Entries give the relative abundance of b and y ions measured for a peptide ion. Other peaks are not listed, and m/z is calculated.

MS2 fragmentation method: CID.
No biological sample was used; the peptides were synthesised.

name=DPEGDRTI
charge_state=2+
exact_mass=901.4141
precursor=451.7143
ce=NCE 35
│ m/z │ Abundance │ label │
│ 132.102 │ 29 │ y1+ │
│ 213.087 │ 323 │ b2+ │
│ 233.150 │ 88 │ y2+ │
│ 335.643 │ 29 │ b6++ │
│ 342.130 │ 412 │ b3+ │
│ 345.674 │ 59 │ y6++ │
│ 386.167 │ 294 │ b7++ │
│ 389.251 │ 88 │ y3+ │
│ 394.201 │ 618 │ y7++ │
│ 399.151 │ 88 │ b4+ │
│ 504.278 │ 177 │ y4+ │
│ 514.178 │ 59 │ b5+ │
│ 561.299 │ 1000 │ y5+ │
│ 670.279 │ 29 │ b6+ │
│ 690.342 │ 412 │ y6+ │
│ 771.327 │ 147 │ b7+ │

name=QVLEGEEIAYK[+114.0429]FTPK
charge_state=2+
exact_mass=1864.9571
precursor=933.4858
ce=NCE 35
│ m/z │ Abundance │ label │
│ 341.218 │ 40 │ b3+ │
│ 345.213 │ 220 │ y3+ │
│ 470.261 │ 60 │ b4+ │
│ 492.282 │ 200 │ y4+ │
│ 527.282 │ 30 │ b5+ │
│ 541.306 │ 20 │ y8++ │
│ 605.827 │ 10 │ y9++ │
│ 656.325 │ 60 │ b6+ │
│ 698.859 │ 180 │ y11++ │
│ 734.420 │ 540 │ y5+ │
│ 761.383 │ 20 │ b12++ │
│ 763.380 │ 150 │ y12++ │
│ 785.368 │ 100 │ b7+ │
│ 811.907 │ 40 │ b13++ │
│ 819.922 │ 520 │ y13++ │
│ 860.433 │ 50 │ b14++ │
│ 869.457 │ 90 │ y14++ │
│ 897.483 │ 810 │ y6+ │
│ 898.452 │ 410 │ b8+ │
│ 968.520 │ 1000 │ y7+ │
│ 969.489 │ 420 │ b9+ │
│ 1081.604 │ 400 │ y8+ │
│ 1132.552 │ 110 │ b10+ │
│ 1210.647 │ 410 │ y9+ │
│ 1339.689 │ 110 │ y10+ │
│ 1374.690 │ 70 │ b11+ │
│ 1396.711 │ 490 │ y11+ │
│ 1521.758 │ 110 │ b12+ │
│ 1525.753 │ 170 │ y12+ │
│ 1622.806 │ 130 │ b13+ │
│ 1638.837 │ 120 │ y13+ │

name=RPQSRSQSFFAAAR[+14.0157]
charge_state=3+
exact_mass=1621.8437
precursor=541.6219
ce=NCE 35
│ m/z │ Abundance │ label │
│ 189.135 │ 150 │ y1+ │
│ 191.614 │ 10 │ b3++ │
│ 235.130 │ 10 │ b4++ │
│ 254.161 │ 50 │ b2+ │
│ 260.172 │ 20 │ y2+ │
│ 275.161 │ 20 │ y5++ │
│ 313.180 │ 80 │ b5++ │
│ 331.209 │ 90 │ y3+ │
│ 348.695 │ 30 │ y6++ │
│ 356.696 │ 80 │ b6++ │
│ 382.220 │ 30 │ b3+ │
│ 392.211 │ 20 │ y7++ │
│ 402.246 │ 270 │ y4+ │
│ 420.725 │ 70 │ b7++ │
│ 456.240 │ 80 │ y8++ │
│ 464.241 │ 110 │ b8++ │
│ 469.252 │ 90 │ b4+ │
│ 499.756 │ 50 │ y9++ │
│ 537.776 │ 30 │ b9++ │
│ 549.314 │ 230 │ y5+ │
│ 577.807 │ 30 │ y10++ │
│ 611.310 │ 80 │ b10++ │
│ 621.323 │ 50 │ y11++ │
│ 625.353 │ 20 │ b5+ │
│ 646.828 │ 130 │ b11++ │
│ 682.347 │ 520 │ b12++ │
│ 685.352 │ 70 │ y12++ │
│ 696.383 │ 160 │ y6+ │
│ 712.385 │ 40 │ b6+ │
│ 717.865 │ 580 │ b13++ │
│ 733.879 │ 1000 │ y13++ │
│ 783.415 │ 180 │ y7+ │
│ 840.443 │ 80 │ b7+ │
│ 911.473 │ 80 │ y8+ │
│ 998.505 │ 50 │ y9+ │